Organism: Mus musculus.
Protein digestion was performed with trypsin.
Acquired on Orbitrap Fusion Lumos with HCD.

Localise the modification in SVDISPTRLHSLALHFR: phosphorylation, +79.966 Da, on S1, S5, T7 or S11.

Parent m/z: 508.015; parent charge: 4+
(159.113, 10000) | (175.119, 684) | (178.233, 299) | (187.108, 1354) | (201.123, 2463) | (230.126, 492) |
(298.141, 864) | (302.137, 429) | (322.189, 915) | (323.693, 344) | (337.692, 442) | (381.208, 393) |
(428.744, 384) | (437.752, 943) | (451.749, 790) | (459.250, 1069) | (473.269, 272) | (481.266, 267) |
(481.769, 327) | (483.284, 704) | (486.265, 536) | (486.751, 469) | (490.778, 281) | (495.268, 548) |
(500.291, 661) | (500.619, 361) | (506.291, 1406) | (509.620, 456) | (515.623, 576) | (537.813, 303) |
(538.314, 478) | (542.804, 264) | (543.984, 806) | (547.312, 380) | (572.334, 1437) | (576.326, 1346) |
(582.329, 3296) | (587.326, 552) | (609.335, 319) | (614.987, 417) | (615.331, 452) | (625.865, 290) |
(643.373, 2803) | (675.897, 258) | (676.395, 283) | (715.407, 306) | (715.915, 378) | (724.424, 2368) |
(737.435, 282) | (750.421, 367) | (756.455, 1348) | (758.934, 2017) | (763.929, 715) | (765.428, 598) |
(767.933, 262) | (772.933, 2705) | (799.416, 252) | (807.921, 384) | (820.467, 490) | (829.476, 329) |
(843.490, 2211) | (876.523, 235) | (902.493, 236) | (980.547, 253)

Assigned site S5: SVDIS[Phospho]PTRLHSLALHFR. Localization to S5 is in line with y12+++ at 483.284, y11++ at 675.897 and y12++ at 724.424; localization to T7 is not. S5 fits b2 at 187.108, b3 at 302.137 and y15+++ at 614.987; the alternative, S1, fails to. Compatible with y12+++ at 483.284, y12++ at 724.424 and y7 at 843.490: S5. Not compatible: S11.

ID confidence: very high
Ions assigned: a2 at 159.113; y1 at 175.119; b2 at 187.108; int SL at 201.123; y3++ at 230.126; b3 at 302.137; y2 at 322.189; y3 at 459.250; y8-H2O++ at 481.769; y12+++ at 483.284; y8++ at 490.778; y9-H2O++ at 538.314; y9++ at 547.312; y4 at 572.334; y15+++ at 614.987; y5 at 643.373; y11++ at 675.897; y11++ isotope at 676.395; y12-H2O++ at 715.407; y12-NH3++ at 715.915; y12++ at 724.424; y6 at 756.455; y13-H3PO4++ at 758.934; y13-NH3++ at 799.416; y13++ at 807.921; y7 at 843.490; y8 at 980.547